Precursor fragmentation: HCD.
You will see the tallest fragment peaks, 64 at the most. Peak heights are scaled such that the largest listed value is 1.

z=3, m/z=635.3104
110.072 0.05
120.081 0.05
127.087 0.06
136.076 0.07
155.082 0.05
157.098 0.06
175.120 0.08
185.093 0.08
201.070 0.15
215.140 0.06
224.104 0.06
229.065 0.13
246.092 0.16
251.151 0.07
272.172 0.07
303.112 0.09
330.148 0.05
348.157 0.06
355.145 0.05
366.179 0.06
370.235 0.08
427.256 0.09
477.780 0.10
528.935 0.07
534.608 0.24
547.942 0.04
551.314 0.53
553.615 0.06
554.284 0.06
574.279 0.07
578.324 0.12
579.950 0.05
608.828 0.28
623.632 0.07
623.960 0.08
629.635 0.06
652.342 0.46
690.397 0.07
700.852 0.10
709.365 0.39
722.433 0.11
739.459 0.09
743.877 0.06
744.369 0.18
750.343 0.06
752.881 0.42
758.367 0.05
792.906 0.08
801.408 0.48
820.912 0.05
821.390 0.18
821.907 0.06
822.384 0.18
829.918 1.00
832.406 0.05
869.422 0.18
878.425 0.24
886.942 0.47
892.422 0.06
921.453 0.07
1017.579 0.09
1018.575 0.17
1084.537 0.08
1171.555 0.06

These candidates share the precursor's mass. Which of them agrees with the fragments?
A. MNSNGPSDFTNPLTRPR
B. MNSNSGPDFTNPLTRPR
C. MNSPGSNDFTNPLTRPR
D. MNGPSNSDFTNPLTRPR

Best fit: D

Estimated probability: 0.99
Peak identities: 175.120 y(1), 272.172 y(2), 739.459 y(6), 370.235 y(6)(2+), 427.256 y(7)(2+), 477.780 y(8)(2+), 551.314 y(9)(2+), 608.828 y(10)(2+), 652.342 y(11)(2+), 709.365 y(12)(2+), 752.881 y(13)(2+), 801.408 y(14)(2+), 534.608 y(14)(3+), 829.918 y(15)(2+), 553.615 y(15)(3+), 886.942 y(16)(2+), 246.092 b(2), 303.112 b(3), 722.433 y(6)-17, 700.852 y(12)-17(2+), 743.877 y(13)-18(2+), 744.369 y(13)-17(2+), 820.912 y(15)-18(2+), 878.425 y(16)-17(2+), 229.065 b(2)-17, 629.635 precursor-17(3+), 127.087 int GP-28, 155.082 int GP, 157.098 int PS-28, 185.093 int PS, 215.140 int LT, 120.081 imm(F)